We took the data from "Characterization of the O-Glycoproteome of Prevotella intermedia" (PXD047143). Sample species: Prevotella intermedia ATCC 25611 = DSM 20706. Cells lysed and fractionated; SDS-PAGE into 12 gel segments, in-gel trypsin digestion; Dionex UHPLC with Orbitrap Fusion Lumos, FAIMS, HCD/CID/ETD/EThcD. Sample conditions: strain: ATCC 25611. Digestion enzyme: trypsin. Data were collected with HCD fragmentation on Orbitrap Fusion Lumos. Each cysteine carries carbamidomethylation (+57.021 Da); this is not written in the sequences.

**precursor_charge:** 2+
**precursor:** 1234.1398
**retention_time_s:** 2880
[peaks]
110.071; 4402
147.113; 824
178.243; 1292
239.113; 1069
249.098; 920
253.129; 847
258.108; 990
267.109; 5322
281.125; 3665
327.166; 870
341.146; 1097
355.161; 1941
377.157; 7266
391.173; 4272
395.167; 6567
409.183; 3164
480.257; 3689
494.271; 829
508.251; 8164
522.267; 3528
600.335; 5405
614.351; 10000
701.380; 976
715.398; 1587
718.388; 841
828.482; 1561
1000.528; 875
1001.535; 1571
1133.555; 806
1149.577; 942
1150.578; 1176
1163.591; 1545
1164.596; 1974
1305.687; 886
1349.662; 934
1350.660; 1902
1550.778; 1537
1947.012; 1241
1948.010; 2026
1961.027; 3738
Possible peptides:
1. HEQIPLSLTVADYGDLTPGGE(+14.02)LK (prob. 80%)
2. anything else (prob. 20%)
Observed mass: 2466.265 Da
Ions assigned: 147.113 (y1 +K), 614.351 (y6), 715.398 (y7 +T), 828.482 (y8 +L), 1000.528 (y10 +GD), 1163.591 (y11 +Y), 1349.662 (y13 +AD), 267.109 (b2 +HE), 395.167 (b3 +Q), 508.251 (b4 +I), 718.388 (b6 +PL), 249.098 (b2-H2O), 377.157 (b3-H2O), 1001.535 (b9-H2O), 239.113 (a2), 480.257 (a4), 258.108 (int. EQ), 355.161 (int. PGGE(+14.02)), 110.071 (immonium H), 1164.596 (y11 M+1)